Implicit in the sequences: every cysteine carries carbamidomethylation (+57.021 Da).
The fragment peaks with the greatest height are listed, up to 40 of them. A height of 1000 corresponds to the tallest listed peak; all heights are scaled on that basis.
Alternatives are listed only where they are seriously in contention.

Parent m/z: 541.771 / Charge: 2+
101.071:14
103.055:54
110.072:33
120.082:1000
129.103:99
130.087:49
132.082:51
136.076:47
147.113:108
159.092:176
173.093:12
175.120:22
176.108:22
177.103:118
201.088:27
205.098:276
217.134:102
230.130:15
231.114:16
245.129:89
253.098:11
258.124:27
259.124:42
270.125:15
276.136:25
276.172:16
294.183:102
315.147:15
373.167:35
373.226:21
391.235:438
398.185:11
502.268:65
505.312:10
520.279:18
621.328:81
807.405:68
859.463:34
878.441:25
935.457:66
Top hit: FGAWTEPFK
ID confidence: very strong, 99%
Modifications: none
Chemical formula: C54H71N11O13
Bonds covered: 8 of 8
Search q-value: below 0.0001
Explained peaks: 120.082: Imm-F, 391.235: y3, 205.098: b2, 159.092: Imm-W, 177.103: a2, 147.113: y1, 294.183: y2, 217.134: int. PF-CO, 129.103: y1-H2O, 245.129: int. PF, 621.328: y5, 807.405: y6, 935.457: y8, 502.268: y4-H2O, 130.087: y1-NH3, 258.124: b3-H2O, 878.441: y7, 276.136: b3, 373.226: y3-H2O, 520.279: y4, 276.172: y2-H2O, 315.147: int. GAW

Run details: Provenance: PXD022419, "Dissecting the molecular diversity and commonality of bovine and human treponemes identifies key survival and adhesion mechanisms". Conditions of this sample: material: cell pellet. For digestion, trypsin was used. Acquisition instrument: Q Exactive.